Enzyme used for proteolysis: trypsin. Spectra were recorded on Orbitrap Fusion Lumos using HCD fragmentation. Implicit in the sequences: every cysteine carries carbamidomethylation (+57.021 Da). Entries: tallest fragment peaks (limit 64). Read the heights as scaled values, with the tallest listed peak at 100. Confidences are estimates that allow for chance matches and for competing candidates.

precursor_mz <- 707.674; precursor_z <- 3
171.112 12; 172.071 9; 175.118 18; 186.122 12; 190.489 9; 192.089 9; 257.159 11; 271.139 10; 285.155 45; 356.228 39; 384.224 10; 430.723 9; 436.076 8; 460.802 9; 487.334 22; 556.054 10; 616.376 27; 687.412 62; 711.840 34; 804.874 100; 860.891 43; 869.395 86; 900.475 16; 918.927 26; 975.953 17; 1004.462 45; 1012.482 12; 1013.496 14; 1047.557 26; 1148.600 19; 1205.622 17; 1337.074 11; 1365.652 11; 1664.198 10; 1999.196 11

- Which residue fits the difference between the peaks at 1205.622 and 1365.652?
  Delta = 160.030; match: cysteine (C) with carbamidomethylation (residue mass 160.031).

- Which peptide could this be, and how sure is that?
  IGNVEGEGCGTCSIAEALKR
Posterior probability: 99%

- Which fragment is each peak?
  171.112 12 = b2+; 172.071 9 = GN internal; 175.118 18 = y1+; 186.122 12 = ?; 190.489 9 = ?; 192.089 9 = ?; 257.159 11 = a3+; 271.139 10 = GNV internal; 285.155 45 = b3+; 356.228 39 = a4+; 384.224 10 = b4+; 430.723 9 = ?; 436.076 8 = ?; 460.802 9 = ?; 487.334 22 = y4+; 556.054 10 = ?; 616.376 27 = y5+; 687.412 62 = y6+; 711.840 34 = y13++; 804.874 100 = y15++; 860.891 43 = ?; 869.395 86 = y16++; 900.475 16 = ?; 918.927 26 = y17++; 975.953 17 = y18++; 1004.462 45 = y19++; 1012.482 12 = ?; 1013.496 14 = ?; 1047.557 26 = y9+; 1148.600 19 = y10+; 1205.622 17 = y11+; 1337.074 11 = ?; 1365.652 11 = y12+; 1664.198 10 = ?; 1999.196 11 = ?

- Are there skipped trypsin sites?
  The sequence shows 1: after K19.

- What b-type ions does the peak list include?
  b2, b3 and b4.